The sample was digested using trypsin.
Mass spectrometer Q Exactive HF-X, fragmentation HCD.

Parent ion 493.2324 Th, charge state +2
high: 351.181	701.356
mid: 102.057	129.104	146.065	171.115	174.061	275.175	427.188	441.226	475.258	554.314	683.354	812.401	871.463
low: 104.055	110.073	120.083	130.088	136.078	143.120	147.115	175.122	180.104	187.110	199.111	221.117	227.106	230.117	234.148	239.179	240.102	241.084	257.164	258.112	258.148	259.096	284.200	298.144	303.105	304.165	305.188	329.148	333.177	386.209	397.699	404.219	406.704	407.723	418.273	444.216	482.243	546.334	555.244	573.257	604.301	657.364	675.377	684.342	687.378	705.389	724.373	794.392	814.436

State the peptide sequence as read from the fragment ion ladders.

The precursor is at m/z 493.2324, its charge is 2+, and its neutral mass is 984.450 Da.

y ions in order from the C-terminus, measured from water plus a proton (19.018):
y1 175.122: +156.104 = R
y2 304.165: +129.043 = E
y3 441.226: +137.061 = H
y4 554.314: +113.088 = L/I
y5 683.354: +129.040 = E
y6 812.401: +129.047 = E
Step from the last y ion to MH+: 173.06 = M with the terminal +42.01

b ions: N-terminus first, starting mass one proton (1.007):
b1 174.061: +173.054 = M with the terminal +42.01
b2 303.105: +129.044 = E

The matching peptide is [Acetyl]-MEEIHER; 984.433 Da is its calculated mass. Note that the steps do not separate L from I.

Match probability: 99%
Peak labels:
  175.122 y1+
  304.165 y2+
  441.226 y3+
  554.314 y4+
  683.354 y5+
  812.401 y6+
  406.704 y6++
  174.061 b1+
  303.105 b2+
  333.177 y5-H2O++
  794.392 y6-H2O+
  397.699 y6-H2O++
  146.065 a1+
  102.057 immonium E
  104.055 immonium M
  110.073 immonium H
Likely also present: IGIPEAEQK (2+, m/z 492.78): y1+ 147.115, b2+ 171.115, y2+ 275.175, b3+ 284.200, y3+ 404.219, y4+ 475.258, y5+ 604.301, y6+ 701.356, y7+ 814.436, y8+ 871.463